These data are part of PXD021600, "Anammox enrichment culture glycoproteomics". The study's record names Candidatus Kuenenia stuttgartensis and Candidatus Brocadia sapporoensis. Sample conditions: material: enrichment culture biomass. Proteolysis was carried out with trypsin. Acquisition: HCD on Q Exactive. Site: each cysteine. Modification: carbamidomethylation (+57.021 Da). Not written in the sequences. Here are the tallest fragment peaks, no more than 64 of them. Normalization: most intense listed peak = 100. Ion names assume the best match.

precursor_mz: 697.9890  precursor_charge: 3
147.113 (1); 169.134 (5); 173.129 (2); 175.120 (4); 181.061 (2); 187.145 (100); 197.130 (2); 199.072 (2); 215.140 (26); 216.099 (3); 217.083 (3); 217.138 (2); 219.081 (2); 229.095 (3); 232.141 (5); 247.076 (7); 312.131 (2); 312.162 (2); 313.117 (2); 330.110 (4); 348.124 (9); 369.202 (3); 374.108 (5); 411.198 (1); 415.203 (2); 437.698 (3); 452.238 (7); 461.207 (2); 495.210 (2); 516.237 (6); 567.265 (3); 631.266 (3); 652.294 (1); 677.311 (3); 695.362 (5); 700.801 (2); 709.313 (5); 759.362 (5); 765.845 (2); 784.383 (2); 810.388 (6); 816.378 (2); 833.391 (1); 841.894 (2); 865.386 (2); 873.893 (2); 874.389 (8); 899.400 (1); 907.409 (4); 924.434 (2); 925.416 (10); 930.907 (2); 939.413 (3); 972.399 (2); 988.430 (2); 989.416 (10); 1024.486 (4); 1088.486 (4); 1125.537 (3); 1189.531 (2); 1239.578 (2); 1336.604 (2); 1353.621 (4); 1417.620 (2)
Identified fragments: {"175.120": "y1", "232.141": "y2", "369.202": "y3", "516.237": "y4", "631.266": "y5", "759.362": "y6", "874.389": "y7", "437.698": "y7++", "989.416": "y8", "495.210": "y8++", "1088.486": "y9", "1189.531": "y10", "652.294": "y11++", "1417.620": "y12", "709.313": "y12++", "816.378": "y14++", "873.893": "y15++", "939.413": "y16++", "215.140": "b2", "461.207": "b4", "930.907": "b16++", "452.238": "y4-CH4SO", "567.265": "y5-CH4SO", "695.362": "y6-CH4SO", "810.388": "y7-CH4SO", "925.416": "y8-CH4SO", "1024.486": "y9-CH4SO", "1125.537": "y10-CH4SO", "1239.578": "y11-CH4SO", "1353.621": "y12-CH4SO", "677.311": "y12-CH4SO++", "700.801": "y12-NH3++", "784.383": "y14-CH4SO++", "841.894": "y15-CH4SO++", "865.386": "y15-NH3++", "907.409": "y16-CH4SO++", "197.130": "b2-H2O", "187.145": "a2", "199.072": "internal-DT-H2O", "216.099": "internal-NT", "217.083": "internal-DT", "219.081": "internal-MD-CO", "229.095": "internal-NN", "247.076": "internal-MD", "348.124": "internal-MDT"}
First choice: TLMDTINNTVN[+0.9840]DKDM[+15.9949]HGR (firm, 98%)
Elemental formula: C83H138N26O33S2
Intensity explained: 87%
Bond coverage: 15 of 17
Precursor neutral mass: 2090.945 Da